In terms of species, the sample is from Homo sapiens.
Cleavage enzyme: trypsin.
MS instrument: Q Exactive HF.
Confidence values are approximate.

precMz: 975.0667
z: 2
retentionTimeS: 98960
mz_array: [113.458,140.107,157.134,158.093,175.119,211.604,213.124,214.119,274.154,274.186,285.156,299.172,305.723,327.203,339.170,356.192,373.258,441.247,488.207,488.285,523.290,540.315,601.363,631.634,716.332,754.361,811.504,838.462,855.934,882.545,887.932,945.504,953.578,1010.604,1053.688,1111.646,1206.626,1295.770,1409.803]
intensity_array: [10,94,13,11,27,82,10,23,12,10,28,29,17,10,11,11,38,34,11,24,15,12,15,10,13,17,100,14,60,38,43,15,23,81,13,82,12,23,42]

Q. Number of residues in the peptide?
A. Length: 18 residues.

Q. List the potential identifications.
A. VNAAK(+56.03)NK(+56.03)TGAAPIIDVVR (strong, 90%)

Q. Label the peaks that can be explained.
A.
- 158.093: y1-NH3
- 175.119: y1
- 214.119: b2
- 274.186: y2
- 285.156: b3
- 299.172: internal K(+56.03)N
- 327.203: internal AAK(+56.03)
- 339.170: b4-NH3
- 356.192: b4
- 373.258: y3
- 441.247: internal NAAK(+56.03)
- 488.285: y4
- 523.290: b5-NH3
- 540.315: b5
- 601.363: y5
- 811.504: y7
- 882.545: y8
- 953.578: y9
- 1010.604: y10
- 1111.646: y11
- 1295.770: y12
- 1409.803: y13

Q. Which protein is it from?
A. Large ribosomal subunit protein uL15 (RPL27A, P46776), residues 88 to 105.

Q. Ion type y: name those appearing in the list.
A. y1, y2, y3, y4, y5, y7, y8, y9, y10, y11, y12 and y13.

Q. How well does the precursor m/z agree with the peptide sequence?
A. That is an error of +4.2 ppm, since the calculated m/z is 975.0626.